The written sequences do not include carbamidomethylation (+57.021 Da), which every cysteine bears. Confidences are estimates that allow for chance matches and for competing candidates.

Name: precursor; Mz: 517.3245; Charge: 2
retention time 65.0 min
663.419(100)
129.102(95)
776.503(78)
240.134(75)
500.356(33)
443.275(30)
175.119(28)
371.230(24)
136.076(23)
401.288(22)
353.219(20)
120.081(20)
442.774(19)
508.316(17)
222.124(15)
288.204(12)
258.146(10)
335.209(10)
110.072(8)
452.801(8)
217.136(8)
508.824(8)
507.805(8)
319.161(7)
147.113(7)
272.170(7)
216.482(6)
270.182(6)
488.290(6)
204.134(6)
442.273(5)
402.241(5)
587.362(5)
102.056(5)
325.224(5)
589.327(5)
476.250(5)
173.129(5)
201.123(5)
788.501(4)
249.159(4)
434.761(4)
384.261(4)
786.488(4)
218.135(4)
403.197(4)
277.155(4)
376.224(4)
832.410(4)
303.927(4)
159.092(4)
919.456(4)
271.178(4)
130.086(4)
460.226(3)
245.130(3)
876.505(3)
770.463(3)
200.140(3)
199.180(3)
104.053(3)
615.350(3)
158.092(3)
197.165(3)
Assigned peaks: 102.056 -> a1; 136.076 -> Imm-Y; 158.092 -> y1-NH3; 175.119 -> y1; 240.134 -> b2-H2O; 249.159 -> IY-CO internal; 258.146 -> b2; 271.178 -> y2-NH3; 277.155 -> IY internal; 288.204 -> y2; 353.219 -> b3-H2O; 371.230 -> b3; 376.224 -> IYV internal; 384.261 -> y3-NH3; 401.288 -> y3; 452.801 -> y7^2; 500.356 -> y4; 508.316 -> precursor-H2O^2; 615.350 -> b5-H2O; 663.419 -> y5; 776.503 -> y6
Shortlist:
1) EKIYVLLR: 0.99
PTMs: none
Calculated monoisotopic mass: 1032.6332 Da
Explained intensity: 57%
Cleavages seen: 7 of 7
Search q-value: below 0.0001
Taxon: Mus musculus
Measured neutral mass: 1032.634 Da
Residues the ladder does not order: none

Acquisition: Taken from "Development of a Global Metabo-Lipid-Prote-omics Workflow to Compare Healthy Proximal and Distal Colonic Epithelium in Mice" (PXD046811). The sample was prepared from Mus musculus. Conditions of this sample: genotype: wild type; health: healthy. Digestion was done with trypsin. The fragmentation method was HCD, and the measurements were made on Q Exactive HF-X.